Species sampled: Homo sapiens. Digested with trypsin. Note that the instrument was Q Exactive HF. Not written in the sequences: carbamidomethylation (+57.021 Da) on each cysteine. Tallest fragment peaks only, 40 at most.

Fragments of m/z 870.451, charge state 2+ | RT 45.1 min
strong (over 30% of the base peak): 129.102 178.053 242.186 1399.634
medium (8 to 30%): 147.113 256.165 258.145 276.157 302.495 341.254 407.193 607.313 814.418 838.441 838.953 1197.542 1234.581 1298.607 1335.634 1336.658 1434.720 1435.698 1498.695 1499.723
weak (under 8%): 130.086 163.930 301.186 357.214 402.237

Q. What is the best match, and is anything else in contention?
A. IKVTTSQDM(ox)LSIMEK, 0.99

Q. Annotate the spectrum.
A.
- 129.102: y1-H2O
- 130.086: y1-NH3
- 147.113: y1
- 242.186: b2
- 258.145: y2-H2O
- 276.157: y2
- 341.254: b3
- 407.193: y3
- 607.313: y5
- 1197.542: y10
- 1298.607: y11
- 1399.634: y12
- 1434.720: y13-CH4SO
- 1498.695: y13

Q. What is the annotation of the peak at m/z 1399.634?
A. Ion: y12. m/z: 1399.634. Corresponds to the last 12 residues (TTSQDMLSIMEK), charge 1+.

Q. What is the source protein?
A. Plasma protease C1 inhibitor (SERPING1, P05155), residues 401 to 415.

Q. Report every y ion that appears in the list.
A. y1, y2, y3, y5, y10, y11, y12 and y13.